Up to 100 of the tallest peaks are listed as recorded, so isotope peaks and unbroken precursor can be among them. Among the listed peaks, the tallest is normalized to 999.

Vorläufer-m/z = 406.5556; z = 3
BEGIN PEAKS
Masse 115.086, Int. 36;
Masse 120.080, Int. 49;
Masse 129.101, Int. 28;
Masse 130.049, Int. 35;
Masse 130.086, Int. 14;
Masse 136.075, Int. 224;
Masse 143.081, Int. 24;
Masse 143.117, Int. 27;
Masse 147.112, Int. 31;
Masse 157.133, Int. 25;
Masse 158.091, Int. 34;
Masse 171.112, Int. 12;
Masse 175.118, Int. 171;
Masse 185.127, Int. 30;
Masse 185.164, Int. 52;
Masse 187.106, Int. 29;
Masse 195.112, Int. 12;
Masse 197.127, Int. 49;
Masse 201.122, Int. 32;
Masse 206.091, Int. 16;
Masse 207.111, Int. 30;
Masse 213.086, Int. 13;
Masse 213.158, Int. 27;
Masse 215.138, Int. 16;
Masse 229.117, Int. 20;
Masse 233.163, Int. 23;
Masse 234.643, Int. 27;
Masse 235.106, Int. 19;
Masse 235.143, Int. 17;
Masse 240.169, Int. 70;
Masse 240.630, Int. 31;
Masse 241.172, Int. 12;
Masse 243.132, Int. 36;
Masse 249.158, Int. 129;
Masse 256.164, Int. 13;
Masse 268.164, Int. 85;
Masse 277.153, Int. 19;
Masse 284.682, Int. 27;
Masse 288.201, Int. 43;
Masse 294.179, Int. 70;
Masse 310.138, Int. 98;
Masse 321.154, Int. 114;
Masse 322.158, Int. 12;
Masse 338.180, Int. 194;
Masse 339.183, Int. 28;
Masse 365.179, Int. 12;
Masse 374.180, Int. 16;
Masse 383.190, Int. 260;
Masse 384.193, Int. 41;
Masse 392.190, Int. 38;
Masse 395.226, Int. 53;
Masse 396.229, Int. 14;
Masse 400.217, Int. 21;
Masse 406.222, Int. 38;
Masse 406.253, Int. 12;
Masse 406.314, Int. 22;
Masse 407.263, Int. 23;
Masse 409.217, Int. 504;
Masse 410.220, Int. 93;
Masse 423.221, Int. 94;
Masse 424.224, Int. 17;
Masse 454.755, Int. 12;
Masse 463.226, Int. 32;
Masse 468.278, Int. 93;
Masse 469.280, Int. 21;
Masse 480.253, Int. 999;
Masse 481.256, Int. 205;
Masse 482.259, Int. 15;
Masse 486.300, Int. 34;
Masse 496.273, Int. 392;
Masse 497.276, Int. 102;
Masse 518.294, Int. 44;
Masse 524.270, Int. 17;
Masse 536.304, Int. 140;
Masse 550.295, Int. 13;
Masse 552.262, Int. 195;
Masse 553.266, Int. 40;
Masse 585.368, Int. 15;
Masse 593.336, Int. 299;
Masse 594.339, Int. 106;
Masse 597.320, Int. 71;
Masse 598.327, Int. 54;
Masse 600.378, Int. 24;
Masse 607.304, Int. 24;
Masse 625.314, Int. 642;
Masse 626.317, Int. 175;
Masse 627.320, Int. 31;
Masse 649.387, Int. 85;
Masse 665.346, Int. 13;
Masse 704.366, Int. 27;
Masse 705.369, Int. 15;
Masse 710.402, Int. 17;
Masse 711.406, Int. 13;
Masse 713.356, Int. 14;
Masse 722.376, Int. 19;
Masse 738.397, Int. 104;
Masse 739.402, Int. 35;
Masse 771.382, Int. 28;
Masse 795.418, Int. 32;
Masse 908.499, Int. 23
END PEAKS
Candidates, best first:
1. (cam)-LPEVEVPQHL [tentative]
Observed mass: 1216.645 Da
Assigned peaks: 143.117 = a1, 171.112 = b1, 240.169 = a2, 241.172 = a2 isotope, 268.164 = b2, 468.278 = a4, 469.280 = a4 isotope, 496.273 = b4, 497.276 = b4 isotope, 524.270 = y9++, 593.336 = y5, 594.339 = y5 isotope, 597.320 = a5, 598.327 = a5 isotope, 607.304 = b5-H2O, 625.314 = b5, 626.317 = b5 isotope, 627.320 = b5 2nd isotope, 704.366 = y6-H2O, 705.369 = y6-H2O isotope, 722.376 = y6

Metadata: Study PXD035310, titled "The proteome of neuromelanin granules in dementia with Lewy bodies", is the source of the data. Organism(s): Homo sapiens. Digestion was done with trypsin. MS/MS on Orbitrap Fusion Lumos, fragmentation by HCD.